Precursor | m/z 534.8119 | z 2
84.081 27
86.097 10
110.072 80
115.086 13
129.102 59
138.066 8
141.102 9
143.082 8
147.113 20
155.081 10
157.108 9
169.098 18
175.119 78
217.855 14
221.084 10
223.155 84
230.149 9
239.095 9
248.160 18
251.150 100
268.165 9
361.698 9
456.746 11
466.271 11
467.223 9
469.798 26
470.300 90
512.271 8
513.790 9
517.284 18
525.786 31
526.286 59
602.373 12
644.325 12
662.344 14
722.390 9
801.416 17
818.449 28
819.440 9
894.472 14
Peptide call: VTIRDHVTK
ID confidence: firm, 98%
Modified residues: none
Elemental formula: C46H81N15O14
Theoretical neutral mass: 1067.6087 Da
Error: +0.5 ppm
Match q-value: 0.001
Organism: Mus musculus
Order not shown by the fragments: V1-R4, D5-H6
Fragment annotation: 470.300 [b4]; 110.072 [imm(H)]; 526.286 [p-NH3²⁺]; 129.102 [y1-H2O]; 84.081 [imm(K-NH3)]; 147.113 [y1]; 248.160 [y2]; 466.271 [y4-H2O]; 86.097 [imm(L/I)]; 722.390 [b6]; 361.698 [b6²⁺]; 230.149 [y2-H2O]

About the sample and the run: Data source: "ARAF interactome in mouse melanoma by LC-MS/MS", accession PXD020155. Species of origin: Mus musculus. Sample details: strain: NRAS-mutated mouse melanoma cells; material: cultured melanoma cells; medium: HAM F-12 with 10% fetal bovine serum; extract: anti-ARAF immunoprecipitation, on-bead tryptic digest. Digestion of the proteins employed trypsin. Mass spectrometer: Q Exactive HF-X. Fragmentation method: HCD.